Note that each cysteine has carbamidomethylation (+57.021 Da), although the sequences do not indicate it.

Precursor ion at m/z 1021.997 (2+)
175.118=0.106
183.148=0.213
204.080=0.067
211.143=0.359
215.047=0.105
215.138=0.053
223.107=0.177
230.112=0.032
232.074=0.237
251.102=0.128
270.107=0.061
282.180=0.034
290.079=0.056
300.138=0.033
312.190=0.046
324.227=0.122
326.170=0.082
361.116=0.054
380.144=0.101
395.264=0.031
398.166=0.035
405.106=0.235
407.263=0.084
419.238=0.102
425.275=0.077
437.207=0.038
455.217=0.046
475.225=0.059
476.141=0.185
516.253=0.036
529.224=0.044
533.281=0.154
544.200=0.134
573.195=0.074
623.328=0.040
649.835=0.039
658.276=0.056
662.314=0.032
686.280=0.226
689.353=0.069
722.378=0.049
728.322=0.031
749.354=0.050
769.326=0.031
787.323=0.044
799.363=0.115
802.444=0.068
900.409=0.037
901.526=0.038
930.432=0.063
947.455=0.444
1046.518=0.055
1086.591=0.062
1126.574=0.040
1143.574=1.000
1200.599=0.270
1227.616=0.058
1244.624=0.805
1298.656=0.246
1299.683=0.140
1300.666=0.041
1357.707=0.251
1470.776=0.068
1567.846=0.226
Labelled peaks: y1 175.12, y3 419.24, y4 533.28, y6 749.35, y8 947.46, y9 1046.52, y10 1143.57, y11 1244.62, y12 1357.71, y13 1470.78, y14 1567.85, b2 232.07, b3 361.12, b4 476.14, b5 573.20, b6 686.28, b7 799.36, b8 900.41, y4-NH3 516.25, y8-NH3 930.43, a2 204.08, int. PL-CO 183.15, int. PL 211.14, int. IT 215.14, int. CE 290.08, int. ITP 312.19, int. PLI 324.23, int. DPL 326.17, int. CED 405.11, int. PLIT 425.28, int. PTSEN 529.22
Putative peptide: ACEDPLITPVPTSENPFR
Estimated probability: 0.99
Chemical formula: C89H139N23O30S | Monoisotopic mass: 2041.9779 Da | Explained intensity: 70% | Bonds covered: 13 of 17 | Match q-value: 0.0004 | Species: Homo sapiens | Observed mass: 2041.979 Da | Termini: one end was not made by the enzyme | Order not shown by the fragments: A1-C2, P11-T12, S13-E14, P16-F17

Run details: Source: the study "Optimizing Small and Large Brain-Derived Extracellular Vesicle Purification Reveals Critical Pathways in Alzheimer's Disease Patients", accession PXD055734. Species: Homo sapiens. Proteins were proteolysed with trypsin. Acquisition: HCD on Q Exactive.